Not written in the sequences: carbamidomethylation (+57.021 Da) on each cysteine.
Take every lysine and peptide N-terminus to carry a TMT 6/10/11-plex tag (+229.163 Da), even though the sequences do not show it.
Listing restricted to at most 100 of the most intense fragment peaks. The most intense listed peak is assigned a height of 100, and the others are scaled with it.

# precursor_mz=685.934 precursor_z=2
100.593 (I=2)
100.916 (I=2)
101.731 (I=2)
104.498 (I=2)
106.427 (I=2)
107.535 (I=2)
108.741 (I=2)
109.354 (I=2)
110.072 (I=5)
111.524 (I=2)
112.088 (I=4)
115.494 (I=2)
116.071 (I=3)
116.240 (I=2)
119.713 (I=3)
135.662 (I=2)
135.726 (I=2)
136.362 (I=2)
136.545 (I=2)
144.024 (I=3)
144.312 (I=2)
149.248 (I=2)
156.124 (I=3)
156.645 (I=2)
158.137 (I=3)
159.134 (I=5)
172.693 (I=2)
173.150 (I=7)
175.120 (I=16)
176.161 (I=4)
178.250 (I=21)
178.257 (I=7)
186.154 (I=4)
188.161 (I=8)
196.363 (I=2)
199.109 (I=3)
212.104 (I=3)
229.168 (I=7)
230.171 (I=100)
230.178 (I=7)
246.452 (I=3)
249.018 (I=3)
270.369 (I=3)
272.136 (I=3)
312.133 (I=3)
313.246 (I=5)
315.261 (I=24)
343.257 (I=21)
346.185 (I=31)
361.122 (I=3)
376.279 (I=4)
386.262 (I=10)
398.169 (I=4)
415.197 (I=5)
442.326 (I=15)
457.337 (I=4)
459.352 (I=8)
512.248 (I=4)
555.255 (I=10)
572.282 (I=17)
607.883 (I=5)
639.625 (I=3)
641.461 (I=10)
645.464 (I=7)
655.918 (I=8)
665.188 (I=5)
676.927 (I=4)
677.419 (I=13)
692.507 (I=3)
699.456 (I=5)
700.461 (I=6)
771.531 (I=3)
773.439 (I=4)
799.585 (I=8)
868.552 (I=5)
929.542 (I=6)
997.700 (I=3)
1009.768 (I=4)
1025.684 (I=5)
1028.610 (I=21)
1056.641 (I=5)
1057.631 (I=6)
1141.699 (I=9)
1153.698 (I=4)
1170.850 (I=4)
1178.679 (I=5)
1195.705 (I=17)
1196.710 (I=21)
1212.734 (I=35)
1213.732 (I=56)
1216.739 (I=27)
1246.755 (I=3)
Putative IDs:
1. IVKPEGNR | 95%
Mods: only the fixed ones; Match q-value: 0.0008; Protein: Hydrogenase expression/formation protein HypD (Dhaf_3634, B8FQW4); Protein positions: 253-260; Observed mass: 1369.853 Da
Ion assignments: {"112.088": "immonium R-NH3", "175.120": "y1+", "230.171": "whole tag", "272.136": "y2-NH3+", "315.261": "a1+", "343.257": "b1+", "346.185": "y3+", "398.169": "PEGN internal", "442.326": "b2+", "555.255": "y5-NH3+", "572.282": "y5+", "676.927": "precursor-H2O++", "677.419": "precursor-NH3++", "799.585": "b3+", "929.542": "y6+", "1025.684": "b5+", "1028.610": "y7+"}

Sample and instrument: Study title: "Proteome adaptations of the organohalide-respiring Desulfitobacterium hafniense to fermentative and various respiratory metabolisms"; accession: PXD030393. The sample was prepared from Desulfitobacterium hafniense DCB-2. Conditions of this sample: strain: DCB-2; material: cells; extract: OFF-Gel peptide fraction; fraction: 12. Protease for the digest: trypsin. Acquisition: HCD on Orbitrap Fusion Lumos.